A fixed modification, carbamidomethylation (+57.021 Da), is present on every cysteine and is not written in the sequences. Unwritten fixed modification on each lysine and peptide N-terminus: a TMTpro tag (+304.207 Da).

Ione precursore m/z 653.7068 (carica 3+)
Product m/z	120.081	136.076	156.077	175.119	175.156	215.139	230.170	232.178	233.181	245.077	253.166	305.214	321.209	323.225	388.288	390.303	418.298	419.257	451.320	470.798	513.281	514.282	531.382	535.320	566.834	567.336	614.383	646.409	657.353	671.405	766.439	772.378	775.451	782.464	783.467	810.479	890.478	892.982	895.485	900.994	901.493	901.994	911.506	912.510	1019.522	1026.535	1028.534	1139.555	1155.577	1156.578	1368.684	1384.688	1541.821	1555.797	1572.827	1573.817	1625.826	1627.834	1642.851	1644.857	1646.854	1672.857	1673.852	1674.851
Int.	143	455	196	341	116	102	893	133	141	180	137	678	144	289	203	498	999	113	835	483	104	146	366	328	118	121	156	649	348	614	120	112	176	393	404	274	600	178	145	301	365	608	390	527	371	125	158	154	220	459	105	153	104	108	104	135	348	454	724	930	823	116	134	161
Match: LLDEDEIRGYK 99%
Modified residues: only the fixed ones
Molecular formula: C75[13C]14H145N17[15N]4O27
Calculated mass: 1958.0970 Da
Precursor error: +0.8 ppm
Share of listed intensity explained: 39%
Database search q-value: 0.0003
Protein match: 17S U2 SnRNP complex component HTATSF1 (Htatsf1, A6KSQ2)
Location: 200-210
Taxon: Rattus norvegicus
Order taken from the database: I7-R8
Peak annotations:
ion	m/z
immonium Y	136.076
tag ion	305.214
a_1	390.303
b_1	418.298
y_1	451.320
y_5²⁺	470.798
b_2	531.382
y_6²⁺	535.320
y_2	614.383
b_3	646.409
y_8²⁺	657.353
y_3	671.405
b_4	775.451
y_4-NH3	810.479
b_5	890.478
b_6	1019.522
y_10	1541.821

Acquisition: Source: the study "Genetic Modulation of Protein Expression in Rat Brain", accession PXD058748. Origin (species): Rattus norvegicus. Conditions of this sample: material: whole brain. Digestion enzyme: trypsin. Measured on Orbitrap Fusion (HCD).